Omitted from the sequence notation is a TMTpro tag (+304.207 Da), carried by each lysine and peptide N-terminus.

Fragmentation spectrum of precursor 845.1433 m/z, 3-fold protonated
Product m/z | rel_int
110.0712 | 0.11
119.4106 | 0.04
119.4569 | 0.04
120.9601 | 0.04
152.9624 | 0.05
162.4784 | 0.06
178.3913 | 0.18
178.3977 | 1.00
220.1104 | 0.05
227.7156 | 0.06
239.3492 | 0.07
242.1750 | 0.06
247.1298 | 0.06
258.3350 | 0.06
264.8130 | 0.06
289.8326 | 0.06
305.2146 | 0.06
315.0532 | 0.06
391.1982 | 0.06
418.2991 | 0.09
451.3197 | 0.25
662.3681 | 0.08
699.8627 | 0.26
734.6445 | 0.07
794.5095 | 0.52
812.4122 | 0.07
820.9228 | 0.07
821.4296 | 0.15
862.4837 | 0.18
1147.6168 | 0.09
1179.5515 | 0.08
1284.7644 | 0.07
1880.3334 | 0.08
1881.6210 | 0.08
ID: LEDLSPSTHNLEVPFVK
Probability correct: 99%
Next best: none in contention
Modifications: only the fixed ones | Precursor error: -0.2 ppm | Share of listed intensity explained: 41% | Source protein: Eukaryotic translation initiation factor 5A-2 (ANB1, P19211) | Location: 70-86 | Taxon: Saccharomyces cerevisiae
Peak assignments: y1 (451.32); y4 (794.51); b1 (418.30); b3 (662.37); b5 (862.48); b8 (1147.62); b10++ (699.86); b12++ (820.92); b12-NH3++ (812.41); imm H (110.07); whole tag (305.21)

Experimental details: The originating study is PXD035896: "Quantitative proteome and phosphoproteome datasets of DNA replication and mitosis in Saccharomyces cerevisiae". This one is from Saccharomyces cerevisiae. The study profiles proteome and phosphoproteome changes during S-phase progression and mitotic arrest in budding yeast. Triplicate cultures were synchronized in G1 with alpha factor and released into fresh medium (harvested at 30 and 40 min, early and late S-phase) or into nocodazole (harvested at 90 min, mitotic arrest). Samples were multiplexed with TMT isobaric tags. Cells harvested by centrifugation, rinsed with 20% TCA, digested, TMT-labelled and multiplexed; proteome and phosphopeptide-enriched fractions analysed on Orbitrap Fusion Lumos and Orbitrap Eclipse. Peptides were generated by digestion with trypsin. Fragmentation was carried out by HCD.